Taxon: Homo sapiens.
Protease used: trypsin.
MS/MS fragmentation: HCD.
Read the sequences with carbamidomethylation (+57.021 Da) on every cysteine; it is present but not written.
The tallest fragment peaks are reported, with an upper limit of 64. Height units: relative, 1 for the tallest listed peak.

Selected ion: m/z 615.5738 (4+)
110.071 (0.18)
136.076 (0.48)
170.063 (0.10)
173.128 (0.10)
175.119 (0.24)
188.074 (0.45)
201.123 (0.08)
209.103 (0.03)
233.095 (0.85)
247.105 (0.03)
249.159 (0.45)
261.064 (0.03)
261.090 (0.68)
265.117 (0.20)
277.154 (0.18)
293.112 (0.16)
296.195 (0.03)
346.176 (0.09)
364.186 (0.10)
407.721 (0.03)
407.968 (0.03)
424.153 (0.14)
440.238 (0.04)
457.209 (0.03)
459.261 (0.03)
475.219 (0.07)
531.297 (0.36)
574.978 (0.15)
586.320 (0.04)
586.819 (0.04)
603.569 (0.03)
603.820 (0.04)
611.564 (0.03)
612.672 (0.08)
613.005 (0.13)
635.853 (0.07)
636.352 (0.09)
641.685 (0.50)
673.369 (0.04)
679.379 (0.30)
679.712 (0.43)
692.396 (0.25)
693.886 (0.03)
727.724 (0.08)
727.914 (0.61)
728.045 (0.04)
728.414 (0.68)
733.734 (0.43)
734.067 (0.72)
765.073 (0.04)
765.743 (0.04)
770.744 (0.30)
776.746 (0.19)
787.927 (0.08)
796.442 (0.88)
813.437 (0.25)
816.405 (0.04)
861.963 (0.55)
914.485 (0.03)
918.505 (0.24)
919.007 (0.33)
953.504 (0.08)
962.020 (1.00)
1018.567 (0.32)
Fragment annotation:
| m/z | ion |
|---|---|
| 175.119 | y1 |
| 440.238 | y3 |
| 813.437 | y6 |
| 914.485 | y7 |
| 586.320 | y9²⁺ |
| 635.853 | y10²⁺ |
| 692.396 | y11²⁺ |
| 727.914 | y12²⁺ |
| 796.442 | y13²⁺ |
| 531.297 | y13³⁺ |
| 861.963 | y14²⁺ |
| 574.978 | y14³⁺ |
| 918.505 | y15²⁺ |
| 612.672 | y15³⁺ |
| 962.020 | y16²⁺ |
| 641.685 | y16³⁺ |
| 1018.567 | y17²⁺ |
| 679.379 | y17³⁺ |
| 733.734 | y18³⁺ |
| 776.746 | y19³⁺ |
| 261.090 | b2 |
| 424.153 | b3 |
| 787.927 | y13-NH3²⁺ |
| 953.504 | y16-NH3²⁺ |
| 233.095 | a2 |
| 173.128 | int LS-CO |
| 201.123 | int LS |
| 209.103 | int HA |
| 249.159 | int YL-CO |
| 265.117 | int EY-CO |
| 277.154 | int YL |
| 293.112 | int EY |
| 346.176 | int YLS-H2O |
| 364.186 | int YLS |
| 110.071 | imm. H |
| 136.076 | imm. Y |
| 586.819 | y9²⁺ M+1 |
| 613.005 | y15³⁺ M+1 |
| 636.352 | y10²⁺ M+1 |
| 679.712 | y17³⁺ M+1 |
| 728.414 | y12²⁺ M+1 |
| 734.067 | y18³⁺ M+1 |
| 919.007 | y15²⁺ M+1 |
Top hit: MEYLSLMHAIVRTTPYLQHR
Assignment confidence: 0.99
Alternative assignments: n/a
Mods: none | Molecular formula: C110H175N31O29S2 | Theoretical neutral mass: 2458.2613 Da | Precursor mass error: +1.9 ppm | Organism: Homo sapiens | Neutral mass: 2458.266 Da | Residues whose order the peaks leave open: R12-T13, P15-L17, Q18-H19